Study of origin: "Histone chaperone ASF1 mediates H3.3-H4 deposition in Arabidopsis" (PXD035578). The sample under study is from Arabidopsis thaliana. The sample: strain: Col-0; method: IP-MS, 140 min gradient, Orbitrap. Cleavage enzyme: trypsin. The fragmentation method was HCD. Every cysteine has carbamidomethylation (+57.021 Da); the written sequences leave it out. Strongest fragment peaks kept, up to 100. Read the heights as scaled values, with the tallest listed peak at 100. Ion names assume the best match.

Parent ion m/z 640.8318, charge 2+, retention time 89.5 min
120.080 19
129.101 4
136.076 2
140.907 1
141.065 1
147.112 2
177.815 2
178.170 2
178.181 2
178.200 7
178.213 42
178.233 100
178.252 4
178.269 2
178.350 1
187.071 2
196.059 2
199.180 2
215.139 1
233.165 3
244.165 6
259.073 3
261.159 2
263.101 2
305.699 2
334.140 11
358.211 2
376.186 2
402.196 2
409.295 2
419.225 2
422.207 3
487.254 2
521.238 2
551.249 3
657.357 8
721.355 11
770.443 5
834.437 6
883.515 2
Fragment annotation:
- y1, 147.112
- y3, 422.207
- y4, 551.249
- y6, 721.355
- y7, 834.437
- b2, 187.071
- b3, 334.140
- y1-H2O, 129.101
- y3-CH4SO, 358.211
- y4-CH4SO, 487.254
- y6-CH4SO, 657.357
- y7-CH4SO, 770.443
- internal DFL, 376.186
- imm(F), 120.080
Hits:
- ADFLLGIEM[Oxidation]QK (99%)
Chemical formula: C57H93N13O18S | Theoretical neutral mass: 1279.6482 Da | Precursor error: +0.6 ppm | Cleavages seen: 7 of 10 | Observed mass: 1279.649 Da | Order taken from the database: A1-D2, G6-I7, M9-Q10